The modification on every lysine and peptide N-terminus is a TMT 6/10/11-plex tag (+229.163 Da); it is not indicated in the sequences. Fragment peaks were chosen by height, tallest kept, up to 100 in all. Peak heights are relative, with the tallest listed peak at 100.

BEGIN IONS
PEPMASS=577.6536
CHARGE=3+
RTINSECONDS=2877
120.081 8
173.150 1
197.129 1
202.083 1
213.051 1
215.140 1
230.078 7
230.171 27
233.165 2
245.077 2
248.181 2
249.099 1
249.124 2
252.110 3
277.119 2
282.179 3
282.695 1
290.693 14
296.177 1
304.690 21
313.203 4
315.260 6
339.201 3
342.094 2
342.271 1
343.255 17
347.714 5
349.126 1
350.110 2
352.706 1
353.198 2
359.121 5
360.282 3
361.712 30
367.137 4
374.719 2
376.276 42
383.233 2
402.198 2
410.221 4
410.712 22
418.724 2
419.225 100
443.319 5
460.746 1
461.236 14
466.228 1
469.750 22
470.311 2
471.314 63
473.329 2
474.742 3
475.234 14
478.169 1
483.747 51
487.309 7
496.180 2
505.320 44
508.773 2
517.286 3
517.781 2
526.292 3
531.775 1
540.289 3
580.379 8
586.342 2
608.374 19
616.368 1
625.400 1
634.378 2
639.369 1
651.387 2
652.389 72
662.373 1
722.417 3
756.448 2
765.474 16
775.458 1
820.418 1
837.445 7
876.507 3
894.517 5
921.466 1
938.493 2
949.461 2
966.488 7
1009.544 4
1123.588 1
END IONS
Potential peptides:
1. IQHNDEIFEK: confident, 99%
Mods: only the fixed ones
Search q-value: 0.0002
Protein: Limpet, isoform K (Lmpt, Q7KUQ6)
Location: 1026-1035
Taxon: Drosophila melanogaster
Neutral mass: 1729.939 Da
Stretches of unproven order: none
Annotation:
120.081  imm. F
202.083  int(ND-CO)
230.078  int(ND)
230.171  whole tag
245.077  int(DE)
249.124  int(FE-CO)
252.110  int(HN)
277.119  int(FE)
296.177  b3-NH3++
304.690  b3++
315.260  a1
343.255  b1
352.706  b4-H2O++
353.198  b4-NH3++
359.121  int(NDE)
361.712  b4++
367.137  int(HND)
376.276  y1
410.221  b5-H2O++
410.712  b5-NH3++
419.225  b5++
443.319  a2
471.314  b2
474.742  b6-H2O++
475.234  b6-NH3++
483.747  b6++
487.309  y2-H2O
496.180  int(HNDE)
505.320  y2
531.775  b7-NH3++
540.289  b7++
580.379  a3
608.374  b3
634.378  y3-H2O
652.389  y3
722.417  b4
765.474  y4
820.418  b5-NH3
837.445  b5
876.507  y5-H2O
894.517  y5
938.493  a6
949.461  b6-NH3
966.488  b6
1009.544  y6
1123.588  y7

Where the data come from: Sample from Drosophila melanogaster. Digest: trypsin. The mass spectrometer used was Orbitrap Fusion, with HCD as the fragmentation method.